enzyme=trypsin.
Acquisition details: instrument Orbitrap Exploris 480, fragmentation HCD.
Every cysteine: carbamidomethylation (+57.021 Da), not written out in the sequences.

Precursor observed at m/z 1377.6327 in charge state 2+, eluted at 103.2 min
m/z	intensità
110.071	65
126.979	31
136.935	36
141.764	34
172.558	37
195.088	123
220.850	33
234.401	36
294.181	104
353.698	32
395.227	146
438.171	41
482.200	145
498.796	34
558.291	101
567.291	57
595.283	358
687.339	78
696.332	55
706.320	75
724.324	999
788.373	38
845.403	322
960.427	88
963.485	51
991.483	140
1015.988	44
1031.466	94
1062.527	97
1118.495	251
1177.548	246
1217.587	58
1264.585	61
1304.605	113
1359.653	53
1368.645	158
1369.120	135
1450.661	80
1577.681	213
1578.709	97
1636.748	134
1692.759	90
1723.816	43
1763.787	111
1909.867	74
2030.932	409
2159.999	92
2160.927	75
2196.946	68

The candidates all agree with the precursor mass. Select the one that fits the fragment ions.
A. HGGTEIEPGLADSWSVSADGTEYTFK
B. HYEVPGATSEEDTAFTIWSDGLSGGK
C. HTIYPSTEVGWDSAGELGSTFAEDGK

HGGTEIEPGLADSWSVSADGTEYTFK, choice A. b and y ions matched to peaks: 30 for A, 0 for B and 2 for C.

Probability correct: 99%
Peak assignments:
294.181  y2
395.227  y3
558.291  y4
687.339  y5
788.373  y6
845.403  y7
960.427  y8
1031.466  y9
1118.495  y10
1217.587  y11
1304.605  y12
1577.681  y14
1692.759  y15
1763.787  y16
2030.932  y19
1015.988  y19++
2159.999  y20
195.088  b2
482.200  b5
595.283  b6
724.324  b7
991.483  b10
1062.527  b11
1177.548  b12
1264.585  b13
1450.661  b14
1636.748  b16
1723.816  b17
1909.867  b19
2196.946  b22
706.320  b7-H2O
567.291  a6
696.332  a7
963.485  a10
1368.645  parent-H2O++
1369.120  parent-NH3++
110.071  Imm-H